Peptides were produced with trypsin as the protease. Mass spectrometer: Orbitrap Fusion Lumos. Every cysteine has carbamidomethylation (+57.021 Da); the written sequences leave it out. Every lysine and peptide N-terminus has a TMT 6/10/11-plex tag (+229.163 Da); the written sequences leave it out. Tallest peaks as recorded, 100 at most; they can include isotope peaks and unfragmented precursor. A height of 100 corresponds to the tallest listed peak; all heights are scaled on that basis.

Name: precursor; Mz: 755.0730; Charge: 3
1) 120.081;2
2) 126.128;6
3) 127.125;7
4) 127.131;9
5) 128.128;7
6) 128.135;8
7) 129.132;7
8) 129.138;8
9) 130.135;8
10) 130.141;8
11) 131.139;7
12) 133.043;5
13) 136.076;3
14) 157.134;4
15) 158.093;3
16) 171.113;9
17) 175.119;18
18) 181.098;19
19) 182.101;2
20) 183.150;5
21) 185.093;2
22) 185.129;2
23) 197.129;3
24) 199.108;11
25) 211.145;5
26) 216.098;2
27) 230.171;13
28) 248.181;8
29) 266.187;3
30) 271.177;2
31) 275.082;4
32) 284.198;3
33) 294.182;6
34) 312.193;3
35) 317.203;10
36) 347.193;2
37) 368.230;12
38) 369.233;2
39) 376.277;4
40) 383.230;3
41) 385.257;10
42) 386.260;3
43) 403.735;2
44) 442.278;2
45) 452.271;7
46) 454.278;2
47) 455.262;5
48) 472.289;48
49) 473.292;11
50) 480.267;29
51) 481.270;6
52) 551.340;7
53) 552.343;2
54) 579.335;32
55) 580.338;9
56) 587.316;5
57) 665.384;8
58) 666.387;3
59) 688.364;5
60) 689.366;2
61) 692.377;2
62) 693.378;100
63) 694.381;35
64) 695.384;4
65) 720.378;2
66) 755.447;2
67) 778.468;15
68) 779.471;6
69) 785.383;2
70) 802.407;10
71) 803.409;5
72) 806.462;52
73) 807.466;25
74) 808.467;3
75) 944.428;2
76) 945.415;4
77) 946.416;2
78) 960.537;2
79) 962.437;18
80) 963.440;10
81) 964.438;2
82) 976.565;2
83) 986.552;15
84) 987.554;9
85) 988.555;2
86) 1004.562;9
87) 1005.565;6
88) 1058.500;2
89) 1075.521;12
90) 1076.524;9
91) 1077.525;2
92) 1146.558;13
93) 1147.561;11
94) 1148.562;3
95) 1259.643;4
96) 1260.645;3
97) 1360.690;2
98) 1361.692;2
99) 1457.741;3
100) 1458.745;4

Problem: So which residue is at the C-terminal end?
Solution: Arginine, written R.

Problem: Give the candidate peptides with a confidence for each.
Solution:
* SYVNLPTIALCNTDSPLR, almost certain, 99%

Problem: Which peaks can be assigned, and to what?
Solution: 126.128 is reporter ion; 127.125 is reporter ion; 127.131 is reporter ion; 128.128 is reporter ion; 128.135 is reporter ion; 129.132 is reporter ion; 129.138 is reporter ion; 130.135 is reporter ion; 130.141 is reporter ion; 131.139 is reporter ion; 133.043 is imm(C(cam)); 136.076 is imm(Y); 157.134 is internal IA-CO; 158.093 is y1-NH3; 171.113 is internal PT-CO; 175.119 is y1; 181.098 is internal PT-H2O; 182.101 is internal PT-H2O iso1; 183.150 is internal LP-CO; 185.093 is internal SP; 185.129 is internal IA; 199.108 is internal PT; 211.145 is internal LP; 216.098 is internal NT; 230.171 is cleaved tag; 271.177 is y2-NH3; 275.082 is internal CN; 294.182 is internal LPT-H2O; 312.193 is internal LPT; 317.203 is b1; 368.230 is y3-NH3; 369.233 is y3-NH3 iso1; 383.230 is internal PTIA; 385.257 is y3; 386.260 is y3 iso1; 452.271 is a2; 454.278 is y4-H2O; 455.262 is y4-NH3; 472.289 is y4; 473.292 is y4 iso1; 480.267 is b2; 481.270 is b2 iso1; 551.340 is a3; 552.343 is a3 iso1; 579.335 is b3; 580.338 is b3 iso1; 587.316 is y5; 665.384 is a4; 666.387 is a4 iso1; 688.364 is y6; 689.366 is y6 iso1; 693.378 is b4; 694.381 is b4 iso1; 695.384 is b4 iso2; 778.468 is a5; 779.471 is a5 iso1; 785.383 is y7-NH3; 802.407 is y7; 803.409 is y7 iso1; 806.462 is b5; 807.466 is b5 iso1; 808.467 is b5 iso2; 944.428 is y8-H2O; 945.415 is y8-NH3; 946.416 is y8-NH3 iso1; 962.437 is y8; 963.440 is y8 iso1; 964.438 is y8 iso2; 976.565 is a7; 986.552 is b7-H2O; 987.554 is b7-H2O iso1; 988.555 is b7-H2O iso2; 1004.562 is b7; 1005.565 is b7 iso1; 1058.500 is y9-NH3; 1075.521 is y9; 1076.524 is y9 iso1; 1077.525 is y9 iso2; 1146.558 is y10; 1147.561 is y10 iso1; 1148.562 is y10 iso2; 1259.643 is y11; 1260.645 is y11 iso1; 1360.690 is y12; 1361.692 is y12 iso1; 1457.741 is y13; 1458.745 is y13 iso1

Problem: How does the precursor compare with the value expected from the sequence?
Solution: Theory gives m/z 755.0700; the error is then +4.0 ppm.

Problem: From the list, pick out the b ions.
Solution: b1, b2, b3, b4, b5 and b7.